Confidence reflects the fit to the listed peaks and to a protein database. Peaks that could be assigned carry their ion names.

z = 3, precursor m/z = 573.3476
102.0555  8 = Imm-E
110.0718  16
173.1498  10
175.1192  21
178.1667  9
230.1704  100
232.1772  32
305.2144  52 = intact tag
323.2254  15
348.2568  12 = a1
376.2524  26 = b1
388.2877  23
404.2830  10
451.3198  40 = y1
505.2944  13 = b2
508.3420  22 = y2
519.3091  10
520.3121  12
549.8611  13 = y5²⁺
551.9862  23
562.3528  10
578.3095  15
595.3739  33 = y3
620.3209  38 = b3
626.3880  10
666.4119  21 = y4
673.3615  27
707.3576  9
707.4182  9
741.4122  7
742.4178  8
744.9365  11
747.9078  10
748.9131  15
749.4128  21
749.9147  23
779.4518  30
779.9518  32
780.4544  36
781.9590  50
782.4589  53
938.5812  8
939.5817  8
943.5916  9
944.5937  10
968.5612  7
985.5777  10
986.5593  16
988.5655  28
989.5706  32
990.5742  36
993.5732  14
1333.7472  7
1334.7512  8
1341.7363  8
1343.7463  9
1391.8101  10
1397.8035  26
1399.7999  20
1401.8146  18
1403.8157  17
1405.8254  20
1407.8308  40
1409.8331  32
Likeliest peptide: [TMTpro]-AEDK[TMTpro]ASGK[TMTpro]
Match probability: 99%
PTMs: a TMTpro tag on the N-terminus, a TMTpro tag on K4 and a TMTpro tag on K8; Elemental formula: C56[13C]21H131N13[15N]6O23; Precursor error: +1.0 ppm; Intensity explained: 21%; Residues whose order the peaks leave open: none

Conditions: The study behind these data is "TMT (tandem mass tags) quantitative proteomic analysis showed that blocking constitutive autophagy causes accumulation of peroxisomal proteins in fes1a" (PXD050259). Species: Arabidopsis thaliana. Experimental condition: material: seedlings; medium: MS solid medium. Cleavage enzyme: trypsin. Instrument and fragmentation method: Q Exactive HF, HCD.